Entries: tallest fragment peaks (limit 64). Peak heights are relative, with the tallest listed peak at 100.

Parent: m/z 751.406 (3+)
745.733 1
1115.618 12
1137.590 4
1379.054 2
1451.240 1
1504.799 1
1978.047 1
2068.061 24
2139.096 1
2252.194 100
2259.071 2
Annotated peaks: [(1115.618, "y10"), (2068.061, "y19"), (2139.096, "y20 +A"), (1137.590, "b11"), (1978.047, "b19"), (745.733, "precursor-NH3 3+"), (2252.194, "precursor")]
Top candidate: LAPLAEDVRGN(+0.98)LRGNTEGLQK
Certainty: 55%
Runners-up: none of these, probability 45%

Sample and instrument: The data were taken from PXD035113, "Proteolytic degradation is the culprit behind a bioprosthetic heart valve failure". The origin of the sample is Homo sapiens. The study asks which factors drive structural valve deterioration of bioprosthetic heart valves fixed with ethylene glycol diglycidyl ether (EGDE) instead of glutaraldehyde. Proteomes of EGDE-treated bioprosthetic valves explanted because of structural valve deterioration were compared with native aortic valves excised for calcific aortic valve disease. Protein cleavage by trypsin. Recorded on maXis.